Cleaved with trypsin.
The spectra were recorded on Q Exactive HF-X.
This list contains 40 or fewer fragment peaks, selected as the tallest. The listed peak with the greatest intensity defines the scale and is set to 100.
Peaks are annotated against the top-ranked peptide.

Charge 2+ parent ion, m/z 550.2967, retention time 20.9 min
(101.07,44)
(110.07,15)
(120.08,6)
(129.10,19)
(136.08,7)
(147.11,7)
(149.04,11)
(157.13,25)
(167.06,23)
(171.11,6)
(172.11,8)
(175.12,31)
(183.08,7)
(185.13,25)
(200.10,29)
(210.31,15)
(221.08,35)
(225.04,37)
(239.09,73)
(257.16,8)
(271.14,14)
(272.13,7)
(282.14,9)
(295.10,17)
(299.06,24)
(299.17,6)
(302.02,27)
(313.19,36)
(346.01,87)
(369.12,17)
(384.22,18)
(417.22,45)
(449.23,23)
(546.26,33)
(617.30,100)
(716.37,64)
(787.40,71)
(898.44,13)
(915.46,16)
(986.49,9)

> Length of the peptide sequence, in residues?
Peptide length = 11 residues.

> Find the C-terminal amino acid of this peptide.
R (arginine).

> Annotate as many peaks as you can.
* 175.12 = y1 +R
* 417.22 = y4 +GAN
* 546.26 = y5 +E
* 617.30 = y6 +A
* 716.37 = y7 +V
* 787.40 = y8 +A
* 915.46 = y9 +Q
* 185.13 = b2 +LA
* 313.19 = b3 +Q
* 384.22 = b4 +A
* 272.13 = y2-17
* 898.44 = y9-17
* 449.23 = y9-18(2+)
* 157.13 = a2
* 171.11 = internal AV
* 172.11 = internal AQ-28
* 200.10 = internal AQ
* 271.14 = internal AQA
* 299.17 = internal QAV
* 101.07 = immonium Q

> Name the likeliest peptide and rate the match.
1. LAQAVAEGANR, 0.99

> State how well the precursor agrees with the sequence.
Theoretical m/z = 550.2964, thus error = +0.6 ppm.

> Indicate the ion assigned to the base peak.
At m/z 617.30: y6, corresponding to the last 6 residues (AEGANR), charge 1+.

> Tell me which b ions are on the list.
b2, b3 and b4.